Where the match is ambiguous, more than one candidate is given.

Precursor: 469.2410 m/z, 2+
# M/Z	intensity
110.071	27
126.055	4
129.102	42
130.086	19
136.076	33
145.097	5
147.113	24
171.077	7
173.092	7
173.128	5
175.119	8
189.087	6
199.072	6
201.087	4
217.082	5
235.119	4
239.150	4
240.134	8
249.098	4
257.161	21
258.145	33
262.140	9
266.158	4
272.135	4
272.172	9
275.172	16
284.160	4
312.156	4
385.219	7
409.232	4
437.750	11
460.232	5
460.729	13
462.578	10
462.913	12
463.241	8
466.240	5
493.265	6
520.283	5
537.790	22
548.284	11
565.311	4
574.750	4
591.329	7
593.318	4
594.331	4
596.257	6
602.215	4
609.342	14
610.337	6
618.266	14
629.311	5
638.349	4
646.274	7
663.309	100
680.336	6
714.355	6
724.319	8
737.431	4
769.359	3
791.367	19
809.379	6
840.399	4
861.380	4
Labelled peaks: 147.113 [y1], 275.172 [y2], 272.135 [b2], 385.219 [b3], 548.284 [b4], 663.309 [b5], 791.367 [b6], 129.102 [y1-H2O], 130.086 [y1-NH3], 257.161 [y2-H2O], 258.145 [y2-NH3], 460.232 [precursor-H2O^2], 460.729 [precursor-NH3^2], 136.076 [Y immonium]
ID: RDIYDQK
Confidence: very high
Could also be: -
Mods: none
Calculated mass: 936.4665 Da
Error: +1.0 ppm
Matched intensity: 50%
Bonds covered: 5 of 6
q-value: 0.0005
From protein: Calponin-3 (Cnn3, Q9DAW9)
Neutral mass: 936.467 Da

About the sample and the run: The sample was sourced from Mus musculus. Experimental condition: material: primary myoblasts; genotype: floxed control (Tnf flox); time: 2 days differentiation; extract: nuclear protein fraction. Digestion of the proteins employed trypsin. How were the spectra acquired? On Orbitrap Exploris 480, using HCD.